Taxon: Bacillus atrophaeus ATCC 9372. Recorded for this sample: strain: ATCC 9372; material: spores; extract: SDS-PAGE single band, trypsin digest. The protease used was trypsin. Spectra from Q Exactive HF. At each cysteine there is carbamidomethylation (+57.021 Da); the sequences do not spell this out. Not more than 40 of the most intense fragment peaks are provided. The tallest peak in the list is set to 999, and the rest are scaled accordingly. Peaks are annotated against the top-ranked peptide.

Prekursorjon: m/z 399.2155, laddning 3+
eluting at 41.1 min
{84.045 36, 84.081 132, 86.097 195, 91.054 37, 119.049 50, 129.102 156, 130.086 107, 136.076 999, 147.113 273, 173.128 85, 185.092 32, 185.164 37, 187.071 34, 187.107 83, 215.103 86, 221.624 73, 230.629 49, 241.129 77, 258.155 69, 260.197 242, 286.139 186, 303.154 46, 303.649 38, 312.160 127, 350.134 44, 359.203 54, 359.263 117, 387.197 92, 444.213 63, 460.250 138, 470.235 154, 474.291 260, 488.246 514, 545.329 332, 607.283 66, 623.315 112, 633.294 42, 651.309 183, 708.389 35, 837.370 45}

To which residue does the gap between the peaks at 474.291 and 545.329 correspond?
The gap is 71.038, which matches alanine (A), residue mass 71.037.

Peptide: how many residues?
Residues: 10.

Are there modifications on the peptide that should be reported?
No.

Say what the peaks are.
imm(E-H2O) at 84.045 | imm(K-NH3) at 84.081 | imm(L/I) at 86.097 | y1-H2O at 129.102 | y1-NH3 at 130.086 | imm(Y) at 136.076 | y1 at 147.113 | int AD at 187.071 | int DV-CO at 187.107 | int DV at 215.103 | b2-NH3 at 241.129 | b2 at 258.155 | y2 at 260.197 | int ADV at 286.139 | int YAD at 350.134 | a3 at 359.203 | y3 at 359.263 | b3 at 387.197 | a4 at 460.250 | b4-H2O at 470.235 | y4 at 474.291 | b4 at 488.246 | y5 at 545.329 | a5 at 623.315 | b5-H2O at 633.294 | b5 at 651.309 | y6 at 708.389 | b7 at 837.370

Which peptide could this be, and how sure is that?
TRETYADVIK
Confidence: 0.99

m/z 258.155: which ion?
The peak at m/z 258.155 comes from b2, that is, the first 2 residues (TR), charge 1+.

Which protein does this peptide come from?
Phosphoglycerate kinase (pgk, A0ABM5M189), residues 299 to 308.

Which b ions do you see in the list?
b2, b3, b4, b5 and b7.